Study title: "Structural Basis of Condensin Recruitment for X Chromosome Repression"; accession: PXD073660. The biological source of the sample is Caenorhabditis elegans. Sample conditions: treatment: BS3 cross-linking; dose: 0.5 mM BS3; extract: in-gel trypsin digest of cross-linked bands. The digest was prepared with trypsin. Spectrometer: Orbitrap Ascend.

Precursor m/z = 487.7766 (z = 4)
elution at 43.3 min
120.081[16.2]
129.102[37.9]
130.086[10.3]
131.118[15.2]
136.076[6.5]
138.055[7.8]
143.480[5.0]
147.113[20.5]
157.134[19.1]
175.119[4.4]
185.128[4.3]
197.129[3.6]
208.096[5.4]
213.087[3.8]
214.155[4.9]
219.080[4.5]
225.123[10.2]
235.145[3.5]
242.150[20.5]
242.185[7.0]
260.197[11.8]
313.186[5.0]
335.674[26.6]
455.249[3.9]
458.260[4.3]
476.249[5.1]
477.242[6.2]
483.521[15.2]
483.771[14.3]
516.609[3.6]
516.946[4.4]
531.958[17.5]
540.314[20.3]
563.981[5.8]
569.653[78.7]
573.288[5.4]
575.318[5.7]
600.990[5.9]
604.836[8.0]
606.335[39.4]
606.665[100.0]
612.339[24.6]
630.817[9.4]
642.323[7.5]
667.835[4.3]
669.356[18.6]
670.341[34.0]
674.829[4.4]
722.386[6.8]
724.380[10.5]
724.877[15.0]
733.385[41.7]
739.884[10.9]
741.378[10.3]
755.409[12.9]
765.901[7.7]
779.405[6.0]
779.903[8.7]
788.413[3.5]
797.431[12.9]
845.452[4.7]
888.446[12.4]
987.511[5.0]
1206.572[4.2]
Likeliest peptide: LQLKQEEIRADN[-17.0265]GPIIK
Certainty: 70%
Other contenders: none
Peaks accounted for: y1 at 147.113 | y2 at 260.197 | y9++ at 483.771 | y10++ at 540.314 | y11++ at 604.836 | y12++ at 669.356 | y13++ at 733.385 | y14++ at 797.431 | y14+++ at 531.958 | y15+++ at 569.653 | y16+++ at 612.339 | b2 at 242.150 | b13++ at 739.884 | b14++ at 788.413 | y1-H2O at 129.102 | y1-NH3 at 130.086 | y2-H2O at 242.185 | y13-H2O++ at 724.380 | y13-NH3++ at 724.877 | b2-NH3 at 225.123 | b14-H2O++ at 779.405 | b14-NH3++ at 779.903 | a2 at 214.155 | precursor-NH3++++ at 483.521